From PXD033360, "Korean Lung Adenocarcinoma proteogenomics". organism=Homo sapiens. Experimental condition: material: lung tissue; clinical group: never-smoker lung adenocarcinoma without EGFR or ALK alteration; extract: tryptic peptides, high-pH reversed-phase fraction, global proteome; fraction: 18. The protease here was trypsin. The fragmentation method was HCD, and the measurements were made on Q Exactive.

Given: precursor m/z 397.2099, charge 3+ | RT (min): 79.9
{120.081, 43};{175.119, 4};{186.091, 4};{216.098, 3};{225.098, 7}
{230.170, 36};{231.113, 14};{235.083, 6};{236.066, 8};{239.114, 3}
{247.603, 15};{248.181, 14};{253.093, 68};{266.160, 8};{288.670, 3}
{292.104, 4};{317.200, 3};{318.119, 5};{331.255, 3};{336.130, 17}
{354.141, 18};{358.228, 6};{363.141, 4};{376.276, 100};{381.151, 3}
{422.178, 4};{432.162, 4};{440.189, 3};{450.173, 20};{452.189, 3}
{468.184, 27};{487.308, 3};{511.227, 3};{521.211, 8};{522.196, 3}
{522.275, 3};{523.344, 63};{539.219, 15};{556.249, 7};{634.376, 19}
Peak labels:
y1	376.28
y2	523.34
b2	253.09
b3	354.14
b4	468.18
b5	539.22
y3-NH3	634.38
b2-H2O	235.08
b3-H2O	336.13
b4-H2O	450.17
b5-H2O	521.21
b5-NH3	522.20
a2	225.10
a4	440.19
a5	511.23
internal TN	216.10
internal HT	239.11
immonium F	120.08
whole tag	230.17
Best hit: DHTNAQFK[TMT6plex], 99%
Explained intensity: 79%; Bonds covered: 6 of 7; Source protein: NADH dehydrogenase [ubiquinone] iron-sulfur protein 3, mitochondrial (NDUFS3, O75489); Species: Homo sapiens; Neutral mass: 1188.608 Da